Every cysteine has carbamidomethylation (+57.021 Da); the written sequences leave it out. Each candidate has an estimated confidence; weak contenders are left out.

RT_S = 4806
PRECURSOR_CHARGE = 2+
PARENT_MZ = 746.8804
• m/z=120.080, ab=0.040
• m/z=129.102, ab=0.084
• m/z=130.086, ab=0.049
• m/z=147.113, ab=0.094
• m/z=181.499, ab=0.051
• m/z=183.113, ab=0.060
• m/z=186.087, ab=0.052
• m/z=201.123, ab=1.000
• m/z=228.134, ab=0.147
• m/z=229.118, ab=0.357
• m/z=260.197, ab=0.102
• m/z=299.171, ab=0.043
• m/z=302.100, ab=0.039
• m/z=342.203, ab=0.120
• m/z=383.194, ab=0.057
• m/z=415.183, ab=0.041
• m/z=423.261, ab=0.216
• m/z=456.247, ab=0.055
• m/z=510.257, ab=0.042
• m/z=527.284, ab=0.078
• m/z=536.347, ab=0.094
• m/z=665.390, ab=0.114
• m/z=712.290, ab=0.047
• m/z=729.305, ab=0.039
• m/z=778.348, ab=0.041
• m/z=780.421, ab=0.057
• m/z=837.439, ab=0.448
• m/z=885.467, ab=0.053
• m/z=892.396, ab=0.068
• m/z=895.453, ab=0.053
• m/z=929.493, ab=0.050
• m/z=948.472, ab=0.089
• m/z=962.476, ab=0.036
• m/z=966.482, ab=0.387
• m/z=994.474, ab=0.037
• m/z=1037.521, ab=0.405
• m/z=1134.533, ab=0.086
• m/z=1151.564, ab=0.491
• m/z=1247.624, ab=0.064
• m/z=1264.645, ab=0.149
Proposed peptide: DILNAEGDEIYLK [confident, 99%]
PTMs: none; Mass error: +0.4 ppm; Bond coverage: 11 of 12; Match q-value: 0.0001; From protein: RCK N-terminal domain-containing protein (KIW84_063574, A0A9D4W978); Position in protein: 768-780
Annotated peaks: 129.102: y1-H2O; 130.086: y1-NH3; 147.113: y1; 186.087: int NA; 201.123: a2; 228.134: int LN; 229.118: b2; 260.197: y2; 299.171: int LNA; 302.100: int EGD; 342.203: b3; 415.183: int GDEI; 423.261: y3; 456.247: b4; 510.257: b5-NH3; 527.284: b5; 536.347: y4; 665.390: y5; 780.421: y6; 837.439: y7; 948.472: y8-H2O; 966.482: y8; 1037.521: y9; 1134.533: y10-NH3; 1151.564: y10; 1247.624: y11-NH3; 1264.645: y11

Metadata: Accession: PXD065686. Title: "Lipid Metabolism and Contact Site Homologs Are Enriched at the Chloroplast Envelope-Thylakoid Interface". Sample origin: Lathyrus oleraceus. The sample: material: chloroplast membrane fraction; extract: sucrose gradient membrane fraction, in-gel tryptic digest. The enzyme used for digestion was trypsin. Instrument for these spectra: Orbitrap Eclipse.